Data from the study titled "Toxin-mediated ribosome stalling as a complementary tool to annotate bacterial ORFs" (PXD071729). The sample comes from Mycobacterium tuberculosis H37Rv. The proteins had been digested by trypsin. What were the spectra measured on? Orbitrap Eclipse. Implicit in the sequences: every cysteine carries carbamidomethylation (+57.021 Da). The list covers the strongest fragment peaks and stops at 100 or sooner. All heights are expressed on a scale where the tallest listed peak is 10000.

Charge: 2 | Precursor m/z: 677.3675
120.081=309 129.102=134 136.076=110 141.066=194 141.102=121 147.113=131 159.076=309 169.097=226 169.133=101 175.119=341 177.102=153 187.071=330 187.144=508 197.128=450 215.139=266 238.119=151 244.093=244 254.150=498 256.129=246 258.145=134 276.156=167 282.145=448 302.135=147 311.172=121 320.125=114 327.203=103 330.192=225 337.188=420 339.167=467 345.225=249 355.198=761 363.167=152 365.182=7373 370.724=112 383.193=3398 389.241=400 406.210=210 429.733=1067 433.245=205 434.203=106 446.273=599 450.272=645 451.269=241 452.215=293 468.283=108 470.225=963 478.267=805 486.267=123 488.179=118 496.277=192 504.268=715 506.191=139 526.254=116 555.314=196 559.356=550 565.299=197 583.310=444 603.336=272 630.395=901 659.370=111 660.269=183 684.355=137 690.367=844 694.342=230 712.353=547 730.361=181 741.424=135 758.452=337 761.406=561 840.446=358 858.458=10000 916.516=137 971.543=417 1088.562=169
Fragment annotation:
147.113 → y(1)
276.156 → y(2)
389.241 → y(3)
504.268 → y(4)
603.336 → y(5)
690.367 → y(6)
761.406 → y(7)
858.458 → y(8)
429.733 → y(8)(2+)
971.543 → y(9)
282.145 → b(3)
383.193 → b(4)
496.277 → b(5)
129.102 → y(1)-H2O
258.145 → y(2)-H2O
840.446 → y(8)-H2O
365.182 → b(4)-H2O
478.267 → b(5)-H2O
141.066 → a(2)
254.150 → a(3)
355.198 → a(4)
468.283 → a(5)
141.102 → PA-CO internal
159.076 → AS internal
169.097 → PA internal
187.144 → LT-CO internal
197.128 → LT-H2O internal
215.139 → LT internal
238.119 → PAS-H2O internal
256.129 → PAS internal
302.135 → SVD internal
470.225 → PASVD internal
583.310 → PASVDL internal
Sequence: [Gln->pyro-Glu]-QGLTLPASVDLEK
Assignment confidence: 0.99
Modified residues: cyclisation to pyroglutamate on the N-terminus
Formula: C60H100N14O21
Mass error: +1.3 ppm
From protein: Uncharacterized protein Rv0814c (sseC2, P0CG95)
Residues: 7-19
Organism: Mycobacterium tuberculosis